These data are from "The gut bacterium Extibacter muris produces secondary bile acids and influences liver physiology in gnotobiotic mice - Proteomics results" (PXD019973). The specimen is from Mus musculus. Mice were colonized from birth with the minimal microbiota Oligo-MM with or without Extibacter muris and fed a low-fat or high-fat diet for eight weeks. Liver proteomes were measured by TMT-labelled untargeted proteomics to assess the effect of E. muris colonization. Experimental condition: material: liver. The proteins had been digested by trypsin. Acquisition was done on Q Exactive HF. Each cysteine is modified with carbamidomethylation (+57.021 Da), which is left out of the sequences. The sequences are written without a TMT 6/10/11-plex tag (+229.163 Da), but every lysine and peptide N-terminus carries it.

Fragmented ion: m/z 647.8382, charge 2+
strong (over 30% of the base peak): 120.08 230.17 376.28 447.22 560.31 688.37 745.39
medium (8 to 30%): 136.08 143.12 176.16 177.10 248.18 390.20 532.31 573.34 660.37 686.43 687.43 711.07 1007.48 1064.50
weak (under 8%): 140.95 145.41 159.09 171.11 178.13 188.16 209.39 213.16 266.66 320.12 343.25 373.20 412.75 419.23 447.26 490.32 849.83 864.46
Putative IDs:
1. CGLQGFDGIV (0.99)
Modified residues: only the fixed ones
Backbone bonds with an ion: 7 of 9
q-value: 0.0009
Protein match: Ketohexokinase (Khk, P97328)
Protein positions: 289-298
Species: Mus musculus
Observed mass: 1293.662 Da
Marked peaks: F immonium = 120.08; whole tag = 230.17; b(3) = 560.31; b(2) = 447.22; b(5) = 745.39; b(4) = 688.37; b(7) = 1007.48; a(3) = 532.31; b(1) = 390.20; a(4) = 660.37; b(8) = 1064.50; int. GL-CO = 143.12; int. GFD = 320.12; y(2)-H2O = 213.16; a(2) = 419.23; int. GL = 171.11